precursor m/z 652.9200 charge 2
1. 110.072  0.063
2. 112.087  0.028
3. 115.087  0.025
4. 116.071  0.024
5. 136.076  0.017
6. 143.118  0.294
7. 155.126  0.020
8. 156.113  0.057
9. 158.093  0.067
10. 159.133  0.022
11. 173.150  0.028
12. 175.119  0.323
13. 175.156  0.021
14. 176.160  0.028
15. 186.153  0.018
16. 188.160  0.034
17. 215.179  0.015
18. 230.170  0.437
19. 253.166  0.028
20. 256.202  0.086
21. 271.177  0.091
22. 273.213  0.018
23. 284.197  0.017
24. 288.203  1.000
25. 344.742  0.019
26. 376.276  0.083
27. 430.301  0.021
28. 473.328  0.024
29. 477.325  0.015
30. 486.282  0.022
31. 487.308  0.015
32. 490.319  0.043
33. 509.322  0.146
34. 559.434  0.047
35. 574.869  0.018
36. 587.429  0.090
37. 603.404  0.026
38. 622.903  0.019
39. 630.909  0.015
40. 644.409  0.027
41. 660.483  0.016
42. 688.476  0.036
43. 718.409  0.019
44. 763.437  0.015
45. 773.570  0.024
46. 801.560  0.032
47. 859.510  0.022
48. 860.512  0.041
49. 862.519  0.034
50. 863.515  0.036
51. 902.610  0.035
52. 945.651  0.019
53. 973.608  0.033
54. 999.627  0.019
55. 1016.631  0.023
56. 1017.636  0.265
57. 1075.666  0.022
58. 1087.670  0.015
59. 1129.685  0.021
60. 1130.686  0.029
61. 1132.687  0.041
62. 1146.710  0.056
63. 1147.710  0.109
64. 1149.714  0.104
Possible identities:
#1 [TMT6plex]-K[TMT6plex]TLTDLR: 99%
Elemental formula: C52[13C]8H107N13[15N]2O16 | Theoretical neutral mass: 1303.8229 Da | Backbone bonds with an ion: 6 of 6 | Measured neutral mass: 1303.825 Da | Residues the ladder does not order: none
Peak identities: 112.087 is Imm-R-NH3, 158.093 is y1-NH3, 175.119 is y1, 230.170 is whole tag, 271.177 is y2-NH3, 288.203 is y2, 509.322 is b5 2+, 559.434 is a1, 587.429 is b1, 644.409 is prec-NH3 2+, 660.483 is a2, 688.476 is b2, 718.409 is y6, 773.570 is a3, 801.560 is b3, 902.610 is b4, 999.627 is b5-H2O, 1017.636 is b5

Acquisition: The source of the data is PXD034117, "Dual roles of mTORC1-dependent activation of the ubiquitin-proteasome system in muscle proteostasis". The biological source of the sample is Mus musculus. Sample details: material: skeletal muscle. Proteolysis was carried out with trypsin. Source instrument: Q Exactive HF.